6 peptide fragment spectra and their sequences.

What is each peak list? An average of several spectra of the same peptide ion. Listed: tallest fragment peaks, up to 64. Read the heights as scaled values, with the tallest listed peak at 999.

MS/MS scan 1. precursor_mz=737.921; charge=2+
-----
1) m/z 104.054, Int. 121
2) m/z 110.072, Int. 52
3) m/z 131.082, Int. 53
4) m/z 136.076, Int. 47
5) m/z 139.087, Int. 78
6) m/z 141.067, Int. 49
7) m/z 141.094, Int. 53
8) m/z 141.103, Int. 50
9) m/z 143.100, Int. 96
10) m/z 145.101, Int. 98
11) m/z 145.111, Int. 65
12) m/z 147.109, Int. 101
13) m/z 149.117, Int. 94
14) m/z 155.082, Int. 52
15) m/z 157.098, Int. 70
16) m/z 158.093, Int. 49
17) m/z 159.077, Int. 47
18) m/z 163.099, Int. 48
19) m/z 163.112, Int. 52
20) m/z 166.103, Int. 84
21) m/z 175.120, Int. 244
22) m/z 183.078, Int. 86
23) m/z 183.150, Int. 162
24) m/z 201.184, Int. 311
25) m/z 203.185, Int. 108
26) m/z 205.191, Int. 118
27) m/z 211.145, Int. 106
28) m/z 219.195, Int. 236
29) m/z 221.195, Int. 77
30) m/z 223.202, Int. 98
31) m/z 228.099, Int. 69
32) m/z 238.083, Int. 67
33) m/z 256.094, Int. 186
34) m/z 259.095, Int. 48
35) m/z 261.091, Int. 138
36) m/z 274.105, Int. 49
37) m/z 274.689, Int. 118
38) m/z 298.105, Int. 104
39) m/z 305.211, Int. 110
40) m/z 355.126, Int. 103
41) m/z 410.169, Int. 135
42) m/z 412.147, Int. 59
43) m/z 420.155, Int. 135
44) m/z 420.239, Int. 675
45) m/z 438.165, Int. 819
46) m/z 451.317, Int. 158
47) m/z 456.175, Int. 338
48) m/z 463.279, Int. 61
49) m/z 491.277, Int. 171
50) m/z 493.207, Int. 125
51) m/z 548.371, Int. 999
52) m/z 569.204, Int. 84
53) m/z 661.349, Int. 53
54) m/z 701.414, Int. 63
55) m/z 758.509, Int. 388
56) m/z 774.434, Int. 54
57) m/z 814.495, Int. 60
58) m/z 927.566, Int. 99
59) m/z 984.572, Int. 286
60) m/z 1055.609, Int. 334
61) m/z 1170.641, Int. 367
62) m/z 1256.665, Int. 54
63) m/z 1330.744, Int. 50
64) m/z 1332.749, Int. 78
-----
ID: [iTRAQ8plex]-DAPIIMAGAGVR
Reliability: probable
PTMs: an iTRAQ 8-plex tag on the N-terminus
Chemical formula: C57[13C]7H111N18[15N]O18S
Residues whose order the peaks leave open: P3-I4, M6-V11
Annotated peaks:
mz,ion
420.239,b1
1055.609,y11
984.572,y10
175.120,y1
491.277,b2
104.054,Imm-M
305.211,cleaved tag
701.414,b4
463.279,a2
814.495,b5
774.434,y8
661.349,y7
158.093,y1-NH3

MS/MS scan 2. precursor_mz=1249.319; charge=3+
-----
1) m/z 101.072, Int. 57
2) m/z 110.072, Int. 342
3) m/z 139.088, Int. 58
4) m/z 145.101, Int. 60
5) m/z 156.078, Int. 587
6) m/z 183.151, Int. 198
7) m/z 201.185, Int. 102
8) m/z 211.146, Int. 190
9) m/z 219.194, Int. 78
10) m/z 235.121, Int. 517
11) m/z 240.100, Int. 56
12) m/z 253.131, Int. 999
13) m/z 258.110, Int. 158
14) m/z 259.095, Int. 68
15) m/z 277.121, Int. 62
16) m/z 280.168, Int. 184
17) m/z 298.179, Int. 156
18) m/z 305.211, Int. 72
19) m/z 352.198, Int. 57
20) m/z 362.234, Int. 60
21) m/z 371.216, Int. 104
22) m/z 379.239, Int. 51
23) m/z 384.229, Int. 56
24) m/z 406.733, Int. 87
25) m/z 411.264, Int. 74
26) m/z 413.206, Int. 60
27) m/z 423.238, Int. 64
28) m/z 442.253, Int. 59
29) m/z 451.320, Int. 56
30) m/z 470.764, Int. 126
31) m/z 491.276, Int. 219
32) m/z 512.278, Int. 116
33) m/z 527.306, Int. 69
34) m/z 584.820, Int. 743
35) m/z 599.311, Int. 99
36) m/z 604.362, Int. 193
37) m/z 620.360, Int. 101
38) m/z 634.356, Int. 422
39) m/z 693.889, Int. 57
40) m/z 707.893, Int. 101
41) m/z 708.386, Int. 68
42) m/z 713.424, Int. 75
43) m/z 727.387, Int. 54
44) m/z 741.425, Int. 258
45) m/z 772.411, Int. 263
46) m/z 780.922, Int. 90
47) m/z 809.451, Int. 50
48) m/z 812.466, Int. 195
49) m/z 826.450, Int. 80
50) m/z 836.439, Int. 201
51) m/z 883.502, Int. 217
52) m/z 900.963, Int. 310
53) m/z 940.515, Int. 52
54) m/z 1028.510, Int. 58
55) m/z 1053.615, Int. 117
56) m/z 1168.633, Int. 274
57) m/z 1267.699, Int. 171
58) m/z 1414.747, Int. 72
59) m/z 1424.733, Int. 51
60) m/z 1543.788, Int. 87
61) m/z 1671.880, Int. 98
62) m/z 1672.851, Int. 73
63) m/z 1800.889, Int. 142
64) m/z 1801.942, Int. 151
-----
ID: [iTRAQ8plex]-GEIHAAGLDVFEQEPLSVDSPLLSMANVVAVPH
Reliability: confident
PTMs: an iTRAQ 8-plex tag on the N-terminus
Chemical formula: C160[13C]7H265N42[15N]O52S
Residues whose order the peaks leave open: P15-V29
Annotated peaks:
mz,ion
253.131,y2
584.820,b9++
156.078,y1
235.121,y2-H2O
634.356,b10++
110.072,Imm-H
900.963,b14++
1168.633,b9
772.411,b12++
741.425,b4
491.276,b2
883.502,b6
836.439,b13++
183.151,int PL-CO
812.466,b5
604.362,b3
211.146,int PL
280.168,int PLS-H2O
1267.699,b10
258.110,int EQ
298.179,int PLS
1800.889,b14
470.764,b7++
1053.615,b8
512.278,int PLSVD
371.216,b4++
707.893,b11++
599.311,int PLSVDS
1671.880,b13
406.733,b5++
1543.788,b12
713.424,a4
411.264,int SPLL
1414.747,b11
305.211,cleaved tag
527.306,b8++
708.386,b11++ iso1
423.238,y4
277.121,int FE
362.234,b1
413.206,int DSPL
442.253,b6++
352.198,y3
101.072,Imm-Q
384.229,int ANVV
240.100,int EQ-H2O
940.515,b7

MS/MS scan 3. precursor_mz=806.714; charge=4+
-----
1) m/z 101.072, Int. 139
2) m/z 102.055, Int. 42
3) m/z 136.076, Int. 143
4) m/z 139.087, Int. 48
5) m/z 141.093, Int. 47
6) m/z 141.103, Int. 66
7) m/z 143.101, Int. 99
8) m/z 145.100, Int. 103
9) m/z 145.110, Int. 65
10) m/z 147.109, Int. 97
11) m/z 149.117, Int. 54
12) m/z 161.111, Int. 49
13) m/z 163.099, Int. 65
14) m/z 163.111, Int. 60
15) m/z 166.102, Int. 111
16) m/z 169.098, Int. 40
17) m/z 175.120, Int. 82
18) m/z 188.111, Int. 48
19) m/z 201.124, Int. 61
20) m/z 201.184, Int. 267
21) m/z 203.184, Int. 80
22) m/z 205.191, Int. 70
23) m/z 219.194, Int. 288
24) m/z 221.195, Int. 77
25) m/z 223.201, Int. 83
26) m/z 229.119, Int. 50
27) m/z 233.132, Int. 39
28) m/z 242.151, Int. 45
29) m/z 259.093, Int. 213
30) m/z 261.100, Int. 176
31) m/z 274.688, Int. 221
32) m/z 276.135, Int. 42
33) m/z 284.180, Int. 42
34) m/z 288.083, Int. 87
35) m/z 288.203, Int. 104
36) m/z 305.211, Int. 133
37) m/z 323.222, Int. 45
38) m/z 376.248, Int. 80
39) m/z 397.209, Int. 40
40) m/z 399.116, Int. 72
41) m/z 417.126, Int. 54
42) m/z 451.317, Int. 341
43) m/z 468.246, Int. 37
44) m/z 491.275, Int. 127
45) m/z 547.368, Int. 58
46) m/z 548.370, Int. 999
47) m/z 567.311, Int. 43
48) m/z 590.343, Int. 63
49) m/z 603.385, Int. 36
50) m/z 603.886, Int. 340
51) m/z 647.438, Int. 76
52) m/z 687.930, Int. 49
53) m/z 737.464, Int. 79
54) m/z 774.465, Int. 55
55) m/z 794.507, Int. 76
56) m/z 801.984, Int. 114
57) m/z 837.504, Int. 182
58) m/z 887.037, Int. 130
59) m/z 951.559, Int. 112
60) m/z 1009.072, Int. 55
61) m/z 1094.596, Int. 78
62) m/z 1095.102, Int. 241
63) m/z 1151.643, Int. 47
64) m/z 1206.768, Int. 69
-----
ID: [iTRAQ8plex]-ADVLAK[iTRAQ8plex]PAVEAVEN[Deamidated]GDIQFVPK[iTRAQ8plex]
Reliability: confident
PTMs: an iTRAQ 8-plex tag on the N-terminus, an iTRAQ 8-plex tag on K6, deamidation on N14 and an iTRAQ 8-plex tag on K22
Chemical formula: C125[13C]21H239N34[15N]3O43
Residues whose order the peaks leave open: L4-A5, P7-A8, G15-D16
Annotated peaks:
mz,ion
548.370,y2
451.317,y1
603.886,b6++
1095.102,b16++
274.688,y2++
837.504,b11++
101.072,Imm-Q
305.211,cleaved tag
887.037,b12++
491.275,b2
801.984,b10++
951.559,b13++
288.083,int N[Deamidated]GD
376.248,b1
737.464,b9++
647.438,y3
794.507,y4
1206.768,b6
141.103,int PA-CO
590.343,b3
201.124,int VE-CO
774.465,b5
1009.072,b14++
417.126,int EN[Deamidated]GD
229.119,int VE
687.930,b8++
1151.643,b17++
242.151,int IQ
567.311,int PAVEAV
276.135,int QF
102.055,Imm-E
169.098,int PA
397.209,int PAVE
468.246,int PAVEA

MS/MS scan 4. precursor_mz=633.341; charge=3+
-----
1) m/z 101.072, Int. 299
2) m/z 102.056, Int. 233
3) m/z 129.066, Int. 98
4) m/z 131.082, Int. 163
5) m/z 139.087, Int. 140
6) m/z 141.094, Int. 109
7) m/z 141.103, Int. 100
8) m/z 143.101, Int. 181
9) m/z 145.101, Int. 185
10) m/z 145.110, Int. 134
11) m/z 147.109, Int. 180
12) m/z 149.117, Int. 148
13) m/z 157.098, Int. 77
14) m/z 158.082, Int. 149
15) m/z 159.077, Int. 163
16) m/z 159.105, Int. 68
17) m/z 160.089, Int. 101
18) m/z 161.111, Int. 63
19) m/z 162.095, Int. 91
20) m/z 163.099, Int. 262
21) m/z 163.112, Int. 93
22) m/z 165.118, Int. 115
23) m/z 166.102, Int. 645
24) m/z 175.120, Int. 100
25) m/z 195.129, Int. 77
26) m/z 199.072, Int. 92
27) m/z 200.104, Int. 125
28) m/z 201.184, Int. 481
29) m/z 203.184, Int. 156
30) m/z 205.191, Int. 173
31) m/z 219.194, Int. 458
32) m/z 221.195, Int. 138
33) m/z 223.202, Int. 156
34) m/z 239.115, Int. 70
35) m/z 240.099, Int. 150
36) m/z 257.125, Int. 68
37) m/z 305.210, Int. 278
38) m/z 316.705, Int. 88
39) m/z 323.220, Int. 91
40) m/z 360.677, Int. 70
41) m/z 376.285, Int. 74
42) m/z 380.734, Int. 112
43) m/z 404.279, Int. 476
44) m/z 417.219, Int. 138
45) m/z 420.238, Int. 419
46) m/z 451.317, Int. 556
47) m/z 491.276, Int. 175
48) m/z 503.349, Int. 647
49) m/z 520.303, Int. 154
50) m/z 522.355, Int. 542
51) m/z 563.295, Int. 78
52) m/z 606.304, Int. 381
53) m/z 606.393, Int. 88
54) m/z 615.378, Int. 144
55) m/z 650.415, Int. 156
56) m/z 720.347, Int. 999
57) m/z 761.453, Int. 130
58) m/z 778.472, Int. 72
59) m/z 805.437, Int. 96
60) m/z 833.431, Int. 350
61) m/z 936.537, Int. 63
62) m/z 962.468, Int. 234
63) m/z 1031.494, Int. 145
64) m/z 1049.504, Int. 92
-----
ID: [iTRAQ8plex]-DADNLESAQQAK[iTRAQ8plex]
Reliability: confident
PTMs: an iTRAQ 8-plex tag on the N-terminus and an iTRAQ 8-plex tag on K12
Chemical formula: C65[13C]14H132N22[15N]2O29
Residues whose order the peaks leave open: none
Annotated peaks:
mz,ion
720.347,b4
451.317,y1
522.355,y2
420.238,b1
606.304,b3
833.431,b5
101.072,Imm-Q
305.210,cleaved tag
962.468,b6
102.056,Imm-E
491.276,b2
650.415,y3
1031.494,b7-H2O
805.437,a5
1049.504,b7
778.472,y4
936.537,y6

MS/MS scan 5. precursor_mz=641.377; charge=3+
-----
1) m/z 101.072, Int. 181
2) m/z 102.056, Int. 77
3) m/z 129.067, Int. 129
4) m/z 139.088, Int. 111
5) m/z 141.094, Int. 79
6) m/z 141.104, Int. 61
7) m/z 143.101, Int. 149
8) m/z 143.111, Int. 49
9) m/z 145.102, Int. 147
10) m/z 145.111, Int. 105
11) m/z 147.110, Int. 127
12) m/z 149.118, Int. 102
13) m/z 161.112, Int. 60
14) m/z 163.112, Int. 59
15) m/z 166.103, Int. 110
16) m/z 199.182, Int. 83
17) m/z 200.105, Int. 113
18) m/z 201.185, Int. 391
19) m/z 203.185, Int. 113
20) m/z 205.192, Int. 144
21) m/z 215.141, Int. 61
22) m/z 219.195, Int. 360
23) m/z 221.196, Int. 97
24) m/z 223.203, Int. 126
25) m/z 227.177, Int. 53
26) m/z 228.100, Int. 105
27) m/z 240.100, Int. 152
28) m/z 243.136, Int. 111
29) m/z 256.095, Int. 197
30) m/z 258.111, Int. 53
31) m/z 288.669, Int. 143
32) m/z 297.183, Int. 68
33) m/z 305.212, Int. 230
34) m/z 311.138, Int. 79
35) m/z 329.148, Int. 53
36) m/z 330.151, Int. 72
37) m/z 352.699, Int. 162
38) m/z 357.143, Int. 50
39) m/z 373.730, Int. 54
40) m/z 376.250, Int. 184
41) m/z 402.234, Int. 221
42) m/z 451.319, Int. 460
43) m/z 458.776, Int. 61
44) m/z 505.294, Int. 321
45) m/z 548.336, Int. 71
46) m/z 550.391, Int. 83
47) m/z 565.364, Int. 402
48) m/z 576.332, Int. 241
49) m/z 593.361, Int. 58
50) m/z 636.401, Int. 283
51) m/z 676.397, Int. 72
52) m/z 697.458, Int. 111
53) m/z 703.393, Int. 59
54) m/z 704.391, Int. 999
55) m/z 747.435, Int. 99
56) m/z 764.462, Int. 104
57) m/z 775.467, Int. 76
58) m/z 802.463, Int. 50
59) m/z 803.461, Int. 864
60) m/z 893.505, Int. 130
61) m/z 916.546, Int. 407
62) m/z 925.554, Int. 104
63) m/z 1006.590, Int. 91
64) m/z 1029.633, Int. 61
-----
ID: [iTRAQ8plex]-AEAQVIIEQANK[iTRAQ8plex]
Reliability: confident
PTMs: an iTRAQ 8-plex tag on the N-terminus and an iTRAQ 8-plex tag on K12
Chemical formula: C70[13C]14H144N22[15N]2O26
Residues whose order the peaks leave open: none
Annotated peaks:
mz,ion
704.391,b4
803.461,b5
451.319,y1
916.546,b6
565.364,y2
505.294,b2
636.401,y3
576.332,b3
305.212,cleaved tag
376.250,b1
101.072,Imm-Q
240.100,int EQ-H2O
893.505,y5
200.105,int AQ
243.136,int IE
764.462,y4
747.435,y4-NH3
1006.590,y6
199.182,int II-CO
311.138,int EAQ-H2O
102.056,Imm-E
775.467,a5
676.397,a4
548.336,a3
1029.633,b7
215.141,int IE-CO
329.148,int EAQ
258.111,int EQ
227.177,int II

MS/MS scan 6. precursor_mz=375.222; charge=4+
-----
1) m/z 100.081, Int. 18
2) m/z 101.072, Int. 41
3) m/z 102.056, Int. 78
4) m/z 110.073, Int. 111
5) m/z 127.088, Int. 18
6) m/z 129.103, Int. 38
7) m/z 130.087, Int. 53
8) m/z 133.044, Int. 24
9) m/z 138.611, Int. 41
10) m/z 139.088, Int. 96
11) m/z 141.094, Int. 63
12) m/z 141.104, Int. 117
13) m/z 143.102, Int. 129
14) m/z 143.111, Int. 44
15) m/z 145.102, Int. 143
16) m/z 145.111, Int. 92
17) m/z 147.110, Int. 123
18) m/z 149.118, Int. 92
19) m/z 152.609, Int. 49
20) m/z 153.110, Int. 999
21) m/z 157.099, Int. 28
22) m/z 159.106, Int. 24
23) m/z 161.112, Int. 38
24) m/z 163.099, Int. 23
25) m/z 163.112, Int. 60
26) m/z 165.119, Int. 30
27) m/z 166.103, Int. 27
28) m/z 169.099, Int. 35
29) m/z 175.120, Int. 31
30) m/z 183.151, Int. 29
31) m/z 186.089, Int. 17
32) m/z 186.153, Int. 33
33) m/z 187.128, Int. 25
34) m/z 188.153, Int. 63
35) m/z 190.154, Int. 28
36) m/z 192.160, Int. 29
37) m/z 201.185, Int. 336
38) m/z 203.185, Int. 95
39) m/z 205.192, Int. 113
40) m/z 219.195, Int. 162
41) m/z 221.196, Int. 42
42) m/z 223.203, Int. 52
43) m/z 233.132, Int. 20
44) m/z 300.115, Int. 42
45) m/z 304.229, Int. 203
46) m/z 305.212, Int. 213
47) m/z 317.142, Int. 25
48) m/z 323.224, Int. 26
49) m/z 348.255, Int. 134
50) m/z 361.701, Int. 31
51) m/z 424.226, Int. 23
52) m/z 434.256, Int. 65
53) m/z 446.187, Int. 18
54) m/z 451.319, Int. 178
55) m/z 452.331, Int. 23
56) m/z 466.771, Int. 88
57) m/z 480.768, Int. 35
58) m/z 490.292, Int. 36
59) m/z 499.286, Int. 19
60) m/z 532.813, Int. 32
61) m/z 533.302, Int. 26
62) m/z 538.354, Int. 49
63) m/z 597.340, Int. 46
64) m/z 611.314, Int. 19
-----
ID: [iTRAQ8plex]-EC[Carbamidomethyl]RPLSK[iTRAQ8plex]
Reliability: probable
PTMs: an iTRAQ 8-plex tag on the N-terminus, carbamidomethylation on C2 and an iTRAQ 8-plex tag on K7
Chemical formula: C50[13C]14H112N18[15N]2O18S
Residues whose order the peaks leave open: C2-P4
Annotated peaks:
mz,ion
305.212,cleaved tag
451.319,y1
102.056,Imm-E
434.256,b1
538.354,y2
480.768,b5++
532.813,y6++
133.044,Imm-C(cam)
424.226,b4++
452.331,y1 iso1

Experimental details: Source organism: Escherichia coli. Precursors were fragmented using HCD.